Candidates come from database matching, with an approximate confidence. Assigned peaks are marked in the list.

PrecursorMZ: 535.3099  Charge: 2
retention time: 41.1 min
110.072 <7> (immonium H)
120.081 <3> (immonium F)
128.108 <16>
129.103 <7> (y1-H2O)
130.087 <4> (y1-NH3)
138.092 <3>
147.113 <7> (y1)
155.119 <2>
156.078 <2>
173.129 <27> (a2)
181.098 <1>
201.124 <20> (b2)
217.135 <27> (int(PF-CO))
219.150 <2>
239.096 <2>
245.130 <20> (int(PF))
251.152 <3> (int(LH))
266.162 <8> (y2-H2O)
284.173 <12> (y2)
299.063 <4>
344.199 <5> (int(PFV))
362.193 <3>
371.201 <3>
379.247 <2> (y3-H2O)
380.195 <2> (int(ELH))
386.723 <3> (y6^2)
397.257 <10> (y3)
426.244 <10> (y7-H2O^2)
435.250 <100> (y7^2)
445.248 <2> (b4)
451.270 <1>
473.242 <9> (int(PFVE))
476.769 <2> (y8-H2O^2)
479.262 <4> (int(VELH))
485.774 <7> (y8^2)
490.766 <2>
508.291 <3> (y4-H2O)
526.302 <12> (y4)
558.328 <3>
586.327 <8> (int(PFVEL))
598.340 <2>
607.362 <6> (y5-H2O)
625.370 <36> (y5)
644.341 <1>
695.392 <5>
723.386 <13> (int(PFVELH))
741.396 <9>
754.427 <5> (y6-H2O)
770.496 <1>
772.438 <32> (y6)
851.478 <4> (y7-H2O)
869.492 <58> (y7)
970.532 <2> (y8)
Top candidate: VTPFVELHK, 0.99
PTMs: none; Theoretical neutral mass: 1068.5968 Da; Share of listed intensity explained: 89%; Bond coverage: 8 of 8; Species: Homo sapiens; Observed mass: 1068.605 Da; Order not fixed by the main ion series: none

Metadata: The biological material was derived from Homo sapiens. The method of fragmentation was HCD.